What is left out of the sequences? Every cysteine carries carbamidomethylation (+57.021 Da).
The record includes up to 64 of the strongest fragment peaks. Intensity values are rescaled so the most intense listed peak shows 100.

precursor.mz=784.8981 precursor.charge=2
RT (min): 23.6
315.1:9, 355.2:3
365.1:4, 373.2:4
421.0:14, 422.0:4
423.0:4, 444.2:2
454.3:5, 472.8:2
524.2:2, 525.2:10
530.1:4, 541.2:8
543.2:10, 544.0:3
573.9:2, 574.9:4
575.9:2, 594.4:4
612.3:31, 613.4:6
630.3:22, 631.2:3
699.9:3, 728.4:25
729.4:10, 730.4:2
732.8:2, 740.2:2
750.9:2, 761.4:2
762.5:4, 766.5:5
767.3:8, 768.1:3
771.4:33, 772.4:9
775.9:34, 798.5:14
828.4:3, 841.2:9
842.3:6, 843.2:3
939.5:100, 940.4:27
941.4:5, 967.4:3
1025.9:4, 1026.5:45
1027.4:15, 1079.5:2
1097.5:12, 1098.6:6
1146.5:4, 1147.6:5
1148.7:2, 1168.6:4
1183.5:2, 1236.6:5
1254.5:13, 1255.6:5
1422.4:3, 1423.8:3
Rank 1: VATEAASPAPGSGSAPAK
P(correct): 0.99
Mods: none
Formula: C66H109N19O25
Monoisotopic mass: 1567.7842 Da
Precursor error: -1.6 ppm
Share of listed intensity explained: 71%
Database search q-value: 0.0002
Precursor neutral mass: 1567.782 Da
Annotated peaks: 315.1 is y3, 373.2 is a4, 444.2 is a5, 454.3 is b5-18, 525.2 is b6-18, 543.2 is b6, 544.0 is b6+i, 612.3 is b7-18, 613.4 is b7-18+i, 630.3 is b7, 631.2 is b7+i, 699.9 is y16^2, 771.4 is y9, 772.4 is y9+i, 775.9 is precursor-18^2, 798.5 is b9, 939.5 is y11, 940.4 is y11+i, 1026.5 is y12, 1027.4 is y12+i, 1079.5 is y13-18, 1097.5 is y13, 1098.6 is y13+i, 1168.6 is y14, 1183.5 is b14, 1236.6 is b15-18, 1254.5 is b15, 1255.6 is b15+i

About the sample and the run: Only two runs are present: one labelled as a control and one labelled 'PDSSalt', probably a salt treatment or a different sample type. For digestion, trypsin was used. MS2 fragmentation method: CID. Expect fragment mass errors of up to 0.5 m/z.